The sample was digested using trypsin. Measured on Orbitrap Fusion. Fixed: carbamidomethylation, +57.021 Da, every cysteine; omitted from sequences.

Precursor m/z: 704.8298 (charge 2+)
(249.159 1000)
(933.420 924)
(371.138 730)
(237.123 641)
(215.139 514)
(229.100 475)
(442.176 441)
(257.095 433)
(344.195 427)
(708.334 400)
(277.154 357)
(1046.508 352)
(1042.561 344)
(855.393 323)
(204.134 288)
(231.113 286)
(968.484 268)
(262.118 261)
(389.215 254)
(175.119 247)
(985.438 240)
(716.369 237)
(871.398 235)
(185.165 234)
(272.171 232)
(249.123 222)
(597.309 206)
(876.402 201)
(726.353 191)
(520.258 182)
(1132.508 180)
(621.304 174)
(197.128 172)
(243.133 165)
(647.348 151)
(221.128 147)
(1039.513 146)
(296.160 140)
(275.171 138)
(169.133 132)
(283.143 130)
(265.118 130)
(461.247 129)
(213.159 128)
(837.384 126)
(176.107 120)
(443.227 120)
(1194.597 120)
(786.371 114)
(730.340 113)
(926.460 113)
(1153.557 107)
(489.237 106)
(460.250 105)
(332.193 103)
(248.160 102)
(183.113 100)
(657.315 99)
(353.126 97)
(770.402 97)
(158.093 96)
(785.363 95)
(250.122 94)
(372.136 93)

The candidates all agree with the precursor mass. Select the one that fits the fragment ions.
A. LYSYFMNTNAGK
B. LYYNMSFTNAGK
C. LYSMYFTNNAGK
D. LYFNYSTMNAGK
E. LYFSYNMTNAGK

It's D: LYFNYSTMNAGK. Matched b and y ions per candidate: 5 for A, 6 for B, 5 for C, 10 for D and 7 for E.

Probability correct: 99%
Interpreted peaks: a2 249.159, y7 708.334, b2 277.154, y2 204.134, y4 389.215, y9 985.438, y8 871.398, y5 520.258, y10 1132.508, y6 621.304, y3 275.171
Likely interfering peptide: FTILGCGSSGGVPR/2 at m/z 704.36, with y1 175.119, b2 249.123, y2 272.171, y8 716.369, y9 876.402, y10 933.420, y11 1046.508